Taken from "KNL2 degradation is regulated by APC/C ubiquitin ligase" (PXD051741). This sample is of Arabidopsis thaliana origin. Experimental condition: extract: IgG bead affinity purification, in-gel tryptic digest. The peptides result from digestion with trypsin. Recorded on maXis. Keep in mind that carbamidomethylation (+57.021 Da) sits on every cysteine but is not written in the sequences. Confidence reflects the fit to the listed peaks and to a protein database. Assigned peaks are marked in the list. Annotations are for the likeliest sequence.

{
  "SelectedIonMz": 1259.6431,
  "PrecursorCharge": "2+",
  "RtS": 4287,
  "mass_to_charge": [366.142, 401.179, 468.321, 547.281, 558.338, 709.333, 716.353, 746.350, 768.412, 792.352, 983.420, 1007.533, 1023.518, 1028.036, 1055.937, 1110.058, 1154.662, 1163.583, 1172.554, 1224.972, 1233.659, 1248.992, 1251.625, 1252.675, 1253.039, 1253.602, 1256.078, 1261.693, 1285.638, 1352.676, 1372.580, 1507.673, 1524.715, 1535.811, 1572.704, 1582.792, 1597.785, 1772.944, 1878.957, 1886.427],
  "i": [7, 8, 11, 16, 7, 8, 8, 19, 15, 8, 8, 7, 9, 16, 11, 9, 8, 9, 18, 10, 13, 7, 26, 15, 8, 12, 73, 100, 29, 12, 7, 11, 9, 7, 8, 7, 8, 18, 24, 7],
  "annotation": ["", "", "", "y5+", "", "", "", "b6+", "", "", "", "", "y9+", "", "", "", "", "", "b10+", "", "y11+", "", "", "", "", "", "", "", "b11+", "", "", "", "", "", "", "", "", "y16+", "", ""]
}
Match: NELQNFPELSLPLVDYVQTGNK - 60%